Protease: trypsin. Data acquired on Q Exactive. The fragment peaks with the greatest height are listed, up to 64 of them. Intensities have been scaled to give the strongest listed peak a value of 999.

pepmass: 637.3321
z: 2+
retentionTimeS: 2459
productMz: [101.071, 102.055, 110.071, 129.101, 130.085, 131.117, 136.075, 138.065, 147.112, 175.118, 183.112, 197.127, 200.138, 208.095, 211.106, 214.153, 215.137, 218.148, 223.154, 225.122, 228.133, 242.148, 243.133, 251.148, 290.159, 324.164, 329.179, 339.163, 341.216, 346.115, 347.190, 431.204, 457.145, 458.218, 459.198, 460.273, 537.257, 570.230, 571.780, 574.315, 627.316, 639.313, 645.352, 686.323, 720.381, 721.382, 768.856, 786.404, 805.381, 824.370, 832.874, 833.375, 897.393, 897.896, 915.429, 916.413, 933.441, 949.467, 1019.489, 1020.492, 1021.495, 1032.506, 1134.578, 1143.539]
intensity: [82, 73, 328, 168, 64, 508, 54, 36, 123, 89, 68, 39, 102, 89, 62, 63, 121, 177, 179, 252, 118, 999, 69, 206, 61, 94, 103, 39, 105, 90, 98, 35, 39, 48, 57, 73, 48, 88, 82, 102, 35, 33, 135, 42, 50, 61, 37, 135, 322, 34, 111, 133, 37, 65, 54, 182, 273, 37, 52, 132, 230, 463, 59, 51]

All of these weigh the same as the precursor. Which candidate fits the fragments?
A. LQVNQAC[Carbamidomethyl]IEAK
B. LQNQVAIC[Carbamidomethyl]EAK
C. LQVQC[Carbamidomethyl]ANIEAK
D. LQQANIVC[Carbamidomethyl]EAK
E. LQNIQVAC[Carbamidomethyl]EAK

Candidate C: LQVQC[Carbamidomethyl]ANIEAK. Matching the b and y ions to the spectrum gives 8 for A, 5 for B, 11 for C, 5 for D and 7 for E.

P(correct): 99%
Peak annotations: {"b2+": 242.148, "y9+": 1032.506, "y7+": 805.381, "y8+": 933.441, "b2-NH3+": 225.122, "y8-NH3+": 916.413, "y2+": 218.148, "y1-H2O+": 129.101, "y6+": 645.352, "y1+": 147.112, "internal-IE-CO": 215.137, "internal-QV": 228.133, "b3+": 341.216, "y3-H2O+": 329.179, "y5+": 574.315, "y2-H2O+": 200.138, "y3+": 347.190, "internal-C[Carbamidomethyl]AN": 346.115, "imm Q": 101.071, "y10-H2O++": 571.780, "imm E": 102.055, "y4+": 460.273, "internal-IE": 243.133, "y1-NH3+": 130.085, "a2+": 214.153, "internal-VQC[Carbamidomethyl]A": 459.198, "y8-H2O+": 915.429, "y10-NH3+": 1143.539, "y8-H2O++": 458.218}